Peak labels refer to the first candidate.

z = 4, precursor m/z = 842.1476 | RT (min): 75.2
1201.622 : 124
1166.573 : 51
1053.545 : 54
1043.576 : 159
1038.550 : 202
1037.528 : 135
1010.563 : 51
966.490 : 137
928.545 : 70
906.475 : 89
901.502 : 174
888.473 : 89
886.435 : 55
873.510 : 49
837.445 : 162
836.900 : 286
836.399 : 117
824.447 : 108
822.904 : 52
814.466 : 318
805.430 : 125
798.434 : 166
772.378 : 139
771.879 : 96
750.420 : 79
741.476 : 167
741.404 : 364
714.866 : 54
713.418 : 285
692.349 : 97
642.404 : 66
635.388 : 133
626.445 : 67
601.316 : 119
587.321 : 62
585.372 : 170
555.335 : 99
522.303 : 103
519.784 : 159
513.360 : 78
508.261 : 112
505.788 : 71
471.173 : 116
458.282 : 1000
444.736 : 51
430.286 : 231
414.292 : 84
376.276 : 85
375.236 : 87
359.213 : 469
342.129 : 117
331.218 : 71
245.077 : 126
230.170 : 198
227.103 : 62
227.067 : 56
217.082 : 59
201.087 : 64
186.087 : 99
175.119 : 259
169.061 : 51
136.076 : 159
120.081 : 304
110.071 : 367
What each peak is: y1+ 175.12, y3+ 375.24, y4+ 522.30, y5+ 635.39, y6+ 750.42, y7+ 837.45, y8+ 966.49, y9+ 1037.53, y10+ 1166.57, b2+ 414.29, b3+ 513.36, b4+ 626.45, b5+ 741.48, b6+ 901.50, b7++ 519.78, b8+ 1201.62, b8++ 601.32, b11++ 771.88, b12++ 836.40, a6+ 873.51, internal PED 342.13, internal PEDE 471.17, imm H 110.07, imm F 120.08, imm Y 136.08, cleaved tag 230.17, b11++ iso1 772.38
Proposed peptide: (+229.16)-ALVLDC(+57.02)HYPEDEVGQEDEAESDIFSIR
Probability: 0.99
Formula: C142[13C]4H222N35[15N]O53S
Monoisotopic mass: 3364.5608 Da
Precursor error: +0.1 ppm
Intensity explained: 40%
Backbone bonds with an ion: 18 of 26
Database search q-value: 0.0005
Species: Homo sapiens
Neutral mass: 3364.561 Da
Residues whose order the peaks leave open: A1-L2, P9-D11, V13-D17, S25-I26

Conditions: Species of origin: Homo sapiens. Experimental condition: strain: HEK293; material: cell lysate; treatment: anti-myc co-immunoprecipitation (PMP22 bait); extract: anti-myc immunoprecipitate; method: TMT 6-plex, MudPIT LC-MS/MS. The digesting enzyme was trypsin. Dissociation method: HCD.